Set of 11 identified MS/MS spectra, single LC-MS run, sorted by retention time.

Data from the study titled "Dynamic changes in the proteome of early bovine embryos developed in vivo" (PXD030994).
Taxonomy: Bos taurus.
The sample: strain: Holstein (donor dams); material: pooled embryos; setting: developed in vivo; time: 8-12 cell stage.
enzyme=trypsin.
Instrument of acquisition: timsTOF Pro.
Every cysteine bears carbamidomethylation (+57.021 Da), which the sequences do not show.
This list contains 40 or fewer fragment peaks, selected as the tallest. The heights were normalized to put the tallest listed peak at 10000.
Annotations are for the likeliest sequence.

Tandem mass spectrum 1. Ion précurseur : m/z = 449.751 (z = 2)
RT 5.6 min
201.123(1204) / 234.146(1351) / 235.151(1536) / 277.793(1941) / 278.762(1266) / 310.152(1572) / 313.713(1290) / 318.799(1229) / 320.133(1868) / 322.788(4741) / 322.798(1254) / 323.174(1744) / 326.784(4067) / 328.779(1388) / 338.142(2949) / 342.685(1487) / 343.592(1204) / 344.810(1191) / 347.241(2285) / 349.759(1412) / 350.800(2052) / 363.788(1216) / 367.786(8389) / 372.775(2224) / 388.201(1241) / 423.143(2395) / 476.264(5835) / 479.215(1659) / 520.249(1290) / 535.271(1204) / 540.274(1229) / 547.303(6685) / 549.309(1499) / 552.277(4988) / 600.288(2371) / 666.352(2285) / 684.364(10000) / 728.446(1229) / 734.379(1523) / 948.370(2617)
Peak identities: 234.146 [y2]; 476.264 [y4]; 547.303 [y5]; 684.364 [y6]; 342.685 [y6^2]; 552.277 [b5]; 666.352 [y6-H2O]; 734.379 [b7-H2O]; 320.133 [int HAE-H2O]; 338.142 [int HAE]
Candidate: TIHAELSK
Certainty: 0.99
PTMs: none | Intensity explained: 39% | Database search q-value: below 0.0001 | Protein: peptidylprolyl isomerase (FKBP8, A0A3Q1LK42) | Neutral mass: 897.487 Da

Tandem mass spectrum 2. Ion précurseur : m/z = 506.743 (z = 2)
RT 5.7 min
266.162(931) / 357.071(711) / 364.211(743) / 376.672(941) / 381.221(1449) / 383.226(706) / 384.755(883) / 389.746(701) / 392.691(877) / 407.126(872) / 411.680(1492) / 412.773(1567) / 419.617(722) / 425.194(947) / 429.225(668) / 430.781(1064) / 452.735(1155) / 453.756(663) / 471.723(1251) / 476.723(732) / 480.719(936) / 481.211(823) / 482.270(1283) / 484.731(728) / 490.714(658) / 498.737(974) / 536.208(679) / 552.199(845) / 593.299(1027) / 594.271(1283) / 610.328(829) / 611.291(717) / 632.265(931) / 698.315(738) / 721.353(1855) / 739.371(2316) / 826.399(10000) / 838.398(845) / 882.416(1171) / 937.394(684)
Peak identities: 381.221 [y3]; 482.270 [y4]; 610.328 [y5]; 739.371 [y6]; 826.399 [y7]; 632.265 [b5]; 266.162 [y2-H2O]; 593.299 [y5-NH3]; 721.353 [y6-H2O]
Candidate: WSEQTPHK
Certainty: 0.99
PTMs: none | Intensity explained: 43% | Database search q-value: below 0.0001 | Protein: Plasminogen (PLG, P06868) | Neutral mass: 1011.471 Da

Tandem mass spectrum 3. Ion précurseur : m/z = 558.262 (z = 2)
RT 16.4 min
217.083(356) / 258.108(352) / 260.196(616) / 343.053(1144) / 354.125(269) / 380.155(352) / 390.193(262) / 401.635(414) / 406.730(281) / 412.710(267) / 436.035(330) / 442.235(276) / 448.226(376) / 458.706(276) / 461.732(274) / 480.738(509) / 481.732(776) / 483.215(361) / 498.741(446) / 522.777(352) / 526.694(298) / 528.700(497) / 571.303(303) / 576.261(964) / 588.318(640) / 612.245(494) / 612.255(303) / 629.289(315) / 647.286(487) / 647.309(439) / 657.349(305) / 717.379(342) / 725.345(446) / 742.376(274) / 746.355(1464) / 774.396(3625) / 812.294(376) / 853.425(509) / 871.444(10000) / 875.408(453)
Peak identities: 260.196 [y2]; 717.379 [y6]; 774.396 [y7]; 871.444 [y8]; 571.303 [y5-NH3]; 853.425 [y8-H2O]; 217.083 [a2]; 258.108 [int EQ]
Candidate: DEPGEQAELK
Certainty: 0.90
PTMs: none | Intensity explained: 52% | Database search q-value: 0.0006 | Protein: Hypoxia up-regulated protein 1 (HYOU1, A0A3Q1MJM1) | Neutral mass: 1114.509 Da

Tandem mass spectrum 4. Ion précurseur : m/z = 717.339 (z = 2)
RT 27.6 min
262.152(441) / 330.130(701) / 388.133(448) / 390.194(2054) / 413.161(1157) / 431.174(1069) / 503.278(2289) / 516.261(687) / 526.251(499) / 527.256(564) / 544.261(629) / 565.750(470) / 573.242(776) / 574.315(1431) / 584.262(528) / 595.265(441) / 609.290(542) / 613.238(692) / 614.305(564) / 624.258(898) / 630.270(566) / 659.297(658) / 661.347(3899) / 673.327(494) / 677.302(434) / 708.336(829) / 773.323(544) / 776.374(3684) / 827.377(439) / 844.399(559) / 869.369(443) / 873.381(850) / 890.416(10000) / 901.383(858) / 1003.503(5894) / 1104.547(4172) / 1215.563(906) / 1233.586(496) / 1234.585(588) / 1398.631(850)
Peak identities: 390.194 [y3]; 503.278 [y4]; 574.315 [y5]; 661.347 [y6]; 776.374 [y7]; 890.416 [y8]; 1003.503 [y9]; 1104.547 [y10]; 1233.586 [y11]; 330.130 [b3]; 431.174 [b4]; 544.261 [b5]; 773.323 [b7]; 873.381 [y8-NH3]; 413.161 [b4-H2O]; 526.251 [b5-H2O]; 516.261 [a5]; 708.336 [parent-H2O^2]; 1234.585 [y11 13C]
Candidate: AEETLNDSALENK
Certainty: 0.99
PTMs: none | Intensity explained: 77% | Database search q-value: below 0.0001 | Protein: Nuclear autoantigenic sperm protein (NASP, Q2T9P4) | Neutral mass: 1432.663 Da

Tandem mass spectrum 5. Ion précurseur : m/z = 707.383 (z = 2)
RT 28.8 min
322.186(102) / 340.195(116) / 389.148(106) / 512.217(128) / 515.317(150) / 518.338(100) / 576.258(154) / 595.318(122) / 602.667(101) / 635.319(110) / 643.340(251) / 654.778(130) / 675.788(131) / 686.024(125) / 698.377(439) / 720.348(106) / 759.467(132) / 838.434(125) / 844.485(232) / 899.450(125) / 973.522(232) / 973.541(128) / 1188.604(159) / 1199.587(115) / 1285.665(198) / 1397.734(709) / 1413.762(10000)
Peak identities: 515.317 [y4]; 844.485 [y7]; 973.522 [y8]; 1188.604 [y10]; 1285.665 [y11]; 643.340 [y11^2]; 340.195 [b3]; 899.450 [b8]; 322.186 [b3-H2O]; 698.377 [parent-H2O^2]; 1413.762 [parent]
Candidate: KPNTESLELQVR
Certainty: 0.90
PTMs: none | Intensity explained: 83% | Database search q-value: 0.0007 | Protein: Extended synaptotagmin-1 (ESYT1, A0AAF6DMB5) | Neutral mass: 1412.751 Da

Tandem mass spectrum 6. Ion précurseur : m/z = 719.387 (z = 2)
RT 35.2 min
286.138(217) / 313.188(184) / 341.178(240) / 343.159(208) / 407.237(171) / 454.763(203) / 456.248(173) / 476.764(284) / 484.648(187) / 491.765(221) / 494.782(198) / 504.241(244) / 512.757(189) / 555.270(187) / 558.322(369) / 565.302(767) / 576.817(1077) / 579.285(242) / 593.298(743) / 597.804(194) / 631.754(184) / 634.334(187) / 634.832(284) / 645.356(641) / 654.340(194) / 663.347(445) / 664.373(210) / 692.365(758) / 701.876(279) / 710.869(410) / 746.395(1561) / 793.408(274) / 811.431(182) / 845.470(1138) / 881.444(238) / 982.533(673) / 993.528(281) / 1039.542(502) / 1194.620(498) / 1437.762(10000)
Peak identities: 558.322 [y5]; 645.356 [y6]; 746.395 [y7]; 845.470 [y8]; 982.533 [y9]; 491.765 [y9^2]; 1039.542 [y10]; 576.817 [y11^2]; 634.334 [y12^2]; 286.138 [b3]; 456.248 [b5]; 593.298 [b6]; 692.365 [b7]; 793.408 [b8]; 993.528 [b10]; 1194.620 [b12]; 597.804 [b12^2]; 341.178 [y3-NH3]; 654.340 [y13-NH3^2]; 565.302 [a6]; 664.373 [a7]; 710.869 [parent-NH3^2]; 1437.762 [parent]; 343.159 [int GDLG]; 407.237 [int LGHV]; 634.832 [y12^2 13C]
Candidate: IGDLGHVTSISNPK
Certainty: 0.99
PTMs: none | Intensity explained: 87% | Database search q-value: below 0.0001 | Protein: Wee1-like protein kinase (WEE2, A0AAA9TMY2) | Neutral mass: 1436.759 Da

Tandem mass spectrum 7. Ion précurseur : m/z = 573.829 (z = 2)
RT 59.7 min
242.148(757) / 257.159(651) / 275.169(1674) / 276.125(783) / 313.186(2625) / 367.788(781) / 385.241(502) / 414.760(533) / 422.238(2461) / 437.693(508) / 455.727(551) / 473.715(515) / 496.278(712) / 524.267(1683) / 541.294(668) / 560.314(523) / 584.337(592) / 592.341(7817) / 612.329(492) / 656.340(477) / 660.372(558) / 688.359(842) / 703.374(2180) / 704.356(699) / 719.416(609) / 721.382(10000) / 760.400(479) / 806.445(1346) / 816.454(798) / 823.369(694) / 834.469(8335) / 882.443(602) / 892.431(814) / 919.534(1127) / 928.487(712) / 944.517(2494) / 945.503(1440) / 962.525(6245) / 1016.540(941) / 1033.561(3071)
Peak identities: 275.169 [y2]; 422.238 [y3]; 592.341 [y5]; 721.382 [y6]; 834.469 [y7]; 962.525 [y8]; 1033.561 [y9]; 313.186 [b3]; 612.329 [b6]; 257.159 [y2-H2O]; 703.374 [y6-H2O]; 704.356 [y6-NH3]; 816.454 [y7-H2O]; 944.517 [y8-H2O]; 945.503 [y8-NH3]; 1016.540 [y9-NH3]; 584.337 [a6]; 242.148 [int QI]
Candidate: LAQIEGLFQK
Certainty: 0.99
PTMs: none | Intensity explained: 77% | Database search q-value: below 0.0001 | Protein: Transmembrane 7 superfamily member 3 (TM7SF3, Q08DX3) | Neutral mass: 1145.643 Da

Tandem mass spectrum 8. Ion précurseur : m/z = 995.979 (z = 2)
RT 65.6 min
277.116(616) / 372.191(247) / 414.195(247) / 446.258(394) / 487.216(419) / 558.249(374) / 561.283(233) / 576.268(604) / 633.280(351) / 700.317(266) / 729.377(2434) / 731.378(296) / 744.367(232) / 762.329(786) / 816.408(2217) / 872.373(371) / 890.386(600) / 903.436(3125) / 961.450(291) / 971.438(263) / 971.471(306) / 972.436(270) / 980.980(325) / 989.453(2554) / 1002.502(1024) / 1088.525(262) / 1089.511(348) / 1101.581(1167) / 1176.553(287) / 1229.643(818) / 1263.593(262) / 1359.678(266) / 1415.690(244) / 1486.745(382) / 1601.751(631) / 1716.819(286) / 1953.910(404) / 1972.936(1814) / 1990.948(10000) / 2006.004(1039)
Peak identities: 446.258 [y4]; 561.283 [y5]; 729.377 [y7]; 816.408 [y8]; 903.436 [y9]; 1002.502 [y10]; 1101.581 [y11]; 1229.643 [y12]; 1415.690 [y14]; 1486.745 [y15]; 1601.751 [y16]; 277.116 [b2]; 576.268 [b5]; 633.280 [b6]; 762.329 [b7]; 890.386 [b8]; 989.453 [b9]; 1088.525 [b10]; 372.191 [b3-H2O]; 487.216 [b4-H2O]; 558.249 [b5-H2O]; 872.373 [b8-H2O]; 971.438 [b9-H2O]; 972.436 [b9-NH3]; 1990.948 [parent]; 414.195 [int GEQV]
Candidate: EFLDAGEQVVSSPADVAEK
Certainty: 0.99
PTMs: none | Intensity explained: 83% | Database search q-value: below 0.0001 | Protein: 3-hydroxyisobutyrate dehydrogenase, mitochondrial (HIBADH, Q2HJD7) | Neutral mass: 1989.943 Da

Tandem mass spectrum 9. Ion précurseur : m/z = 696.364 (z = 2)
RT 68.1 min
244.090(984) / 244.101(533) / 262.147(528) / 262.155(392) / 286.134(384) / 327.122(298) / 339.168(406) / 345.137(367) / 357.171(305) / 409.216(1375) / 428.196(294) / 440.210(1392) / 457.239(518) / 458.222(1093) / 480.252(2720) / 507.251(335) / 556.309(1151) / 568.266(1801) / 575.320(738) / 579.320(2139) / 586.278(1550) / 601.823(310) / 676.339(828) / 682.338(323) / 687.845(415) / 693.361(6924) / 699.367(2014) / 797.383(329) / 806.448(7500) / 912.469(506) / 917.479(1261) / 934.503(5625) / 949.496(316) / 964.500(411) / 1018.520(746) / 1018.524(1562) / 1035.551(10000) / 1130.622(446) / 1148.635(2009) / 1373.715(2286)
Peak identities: 262.147 [y2]; 409.216 [y3]; 480.252 [y4]; 579.320 [y5]; 693.361 [y6]; 806.448 [y7]; 934.503 [y8]; 1035.551 [y9]; 1148.635 [y10]; 244.090 [b3]; 357.171 [b4]; 458.222 [b5]; 586.278 [b6]; 699.367 [b7]; 912.469 [b9]; 676.339 [y6-NH3]; 917.479 [y8-NH3]; 1018.524 [y9-NH3]; 1130.622 [y10-H2O]; 601.823 [y11-NH3^2]; 339.168 [b4-H2O]; 440.210 [b5-H2O]; 568.266 [b6-H2O]; 682.338 [b7-NH3]; 687.845 [parent-NH3^2]; 457.239 [int TQLN]
Candidate: DGALTQLNVAFSR
Certainty: 0.99
PTMs: none | Intensity explained: 86% | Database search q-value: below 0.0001 | Protein: NADPH--cytochrome P450 reductase (POR, Q3SYT8) | Neutral mass: 1390.713 Da

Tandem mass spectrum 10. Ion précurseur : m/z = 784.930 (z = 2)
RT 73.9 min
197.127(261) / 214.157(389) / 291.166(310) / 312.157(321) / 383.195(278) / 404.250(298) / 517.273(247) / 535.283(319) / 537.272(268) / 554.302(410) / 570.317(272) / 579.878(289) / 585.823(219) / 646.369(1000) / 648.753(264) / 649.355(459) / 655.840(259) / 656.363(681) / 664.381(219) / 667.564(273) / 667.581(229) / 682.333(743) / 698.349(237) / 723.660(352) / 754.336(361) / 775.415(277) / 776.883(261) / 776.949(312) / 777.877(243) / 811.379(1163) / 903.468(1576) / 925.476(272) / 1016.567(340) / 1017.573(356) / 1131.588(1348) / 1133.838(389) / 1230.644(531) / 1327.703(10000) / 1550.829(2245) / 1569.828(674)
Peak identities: 291.166 [y3]; 404.250 [y4]; 646.369 [y6]; 775.415 [y7]; 903.468 [y8]; 1016.567 [y9]; 1131.588 [y10]; 1230.644 [y11]; 1327.703 [y12]; 655.840 [y12-NH3^2]; 535.283 [b5-H2O]; 649.355 [b6-NH3]; 214.157 [a2]; 197.127 [int PV]; 682.333 [int PVDIQE]; 1017.573 [y9 13C]
Candidate: QLPVDIQEEILSGK
Certainty: 0.99
PTMs: none | Intensity explained: 64% | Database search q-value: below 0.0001 | Protein: DNA polymerase iota (POLI, Q4VE16) | Neutral mass: 1567.845 Da

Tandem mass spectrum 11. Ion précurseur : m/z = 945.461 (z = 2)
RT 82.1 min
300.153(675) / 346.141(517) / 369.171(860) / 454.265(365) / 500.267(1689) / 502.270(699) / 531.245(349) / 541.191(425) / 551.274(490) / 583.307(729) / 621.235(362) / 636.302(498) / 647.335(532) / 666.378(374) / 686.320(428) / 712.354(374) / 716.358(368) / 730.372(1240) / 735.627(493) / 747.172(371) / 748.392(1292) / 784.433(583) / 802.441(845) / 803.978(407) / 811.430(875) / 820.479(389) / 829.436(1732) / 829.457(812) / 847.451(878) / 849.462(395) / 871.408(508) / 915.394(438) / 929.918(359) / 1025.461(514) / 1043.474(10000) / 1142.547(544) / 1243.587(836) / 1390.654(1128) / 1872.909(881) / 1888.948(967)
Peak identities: 1043.474 [y9]; 1142.547 [y10]; 1243.587 [y11]; 1390.654 [y12]; 300.153 [b3]; 500.267 [b5]; 647.335 [b6]; 847.451 [b8]; 1025.461 [y9-H2O]; 369.171 [b4-H2O]; 730.372 [b7-H2O]; 829.436 [b8-H2O]
Candidate: DALSLFTVPEDCPIGQK
Certainty: 0.90
PTMs: only the fixed ones | Intensity explained: 57% | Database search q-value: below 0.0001 | Protein: AMP deaminase (AMPD3, E1BA23) | Neutral mass: 1888.907 Da